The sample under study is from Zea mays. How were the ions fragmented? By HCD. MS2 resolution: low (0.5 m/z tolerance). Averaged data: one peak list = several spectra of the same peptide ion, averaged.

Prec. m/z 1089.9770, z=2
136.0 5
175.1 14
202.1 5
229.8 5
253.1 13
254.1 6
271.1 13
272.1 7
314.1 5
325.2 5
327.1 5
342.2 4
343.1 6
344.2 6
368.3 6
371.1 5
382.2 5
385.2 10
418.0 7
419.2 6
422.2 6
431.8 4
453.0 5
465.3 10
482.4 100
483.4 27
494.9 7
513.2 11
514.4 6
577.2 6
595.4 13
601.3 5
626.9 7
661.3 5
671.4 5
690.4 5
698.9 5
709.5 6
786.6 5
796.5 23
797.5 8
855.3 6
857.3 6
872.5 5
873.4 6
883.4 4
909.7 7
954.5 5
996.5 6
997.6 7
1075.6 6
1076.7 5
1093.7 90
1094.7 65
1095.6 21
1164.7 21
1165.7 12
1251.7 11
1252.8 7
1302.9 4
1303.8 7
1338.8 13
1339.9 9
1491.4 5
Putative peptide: NSSFGS[+79.9663]T[+79.9663]SSAPSLSNLPPIR
How sure: tentative, 60%
Close rivals: NSS[+79.9663]FGS[+79.9663]TSSAPSLSNLPPIR (speculative, 10%); NSS[+79.9663]FGST[+79.9663]SSAPSLSNLPPIR (speculative, 10%); NSSFGS[+79.9663]TS[+79.9663]SAPSLSNLPPIR (speculative, 5%)
Positional isomers that this scan does not fully resolve.
Fragment assignments for the leading candidate: y(4) at 482.4, y(10) at 1093.7, y(10) M+1 at 1094.7, y(4) M+1 at 483.4, y(7) at 796.5, y(11) at 1164.7, y(1) at 175.1, y(5) at 595.4, b(3)-H2O at 271.1, y(13) at 1338.8, y(11) M+1 at 1165.7, y(12) at 1251.7, a(5) or y(4)-NH3 at 465.3, y(3) at 385.2, y(13) M+1 at 1339.9, y(7) M+1 at 797.5, y(12) M+1 at 1252.8, y(8) at 909.7, y(10)-H2O at 1075.6, y(6) at 709.5, y(9) at 996.5, y(3)-NH3 at 368.3, y(16)^2 at 872.5, b(2) at 202.1